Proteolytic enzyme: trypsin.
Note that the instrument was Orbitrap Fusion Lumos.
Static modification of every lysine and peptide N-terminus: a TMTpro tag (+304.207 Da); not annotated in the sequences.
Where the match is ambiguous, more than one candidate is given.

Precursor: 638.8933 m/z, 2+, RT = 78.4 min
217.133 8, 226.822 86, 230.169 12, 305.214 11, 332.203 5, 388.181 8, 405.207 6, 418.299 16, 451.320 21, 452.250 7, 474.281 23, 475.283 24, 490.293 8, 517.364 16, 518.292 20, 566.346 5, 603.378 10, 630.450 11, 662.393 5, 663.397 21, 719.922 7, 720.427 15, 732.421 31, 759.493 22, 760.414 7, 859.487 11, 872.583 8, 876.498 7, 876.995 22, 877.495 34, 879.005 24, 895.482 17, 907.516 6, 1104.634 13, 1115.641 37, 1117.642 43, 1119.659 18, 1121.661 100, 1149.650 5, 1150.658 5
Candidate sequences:
1. IVLEITER (80%)
2. LVLELTER (15%)
These differ only by I and L, which have the same mass.
Annotated peaks (best match): intact tag 305.214; y3-17 388.181; y3 405.207; b1 418.299; b2 517.364; y4 518.292; b3 630.450; b4 759.493; y6 760.414; y7 859.487; b5 872.583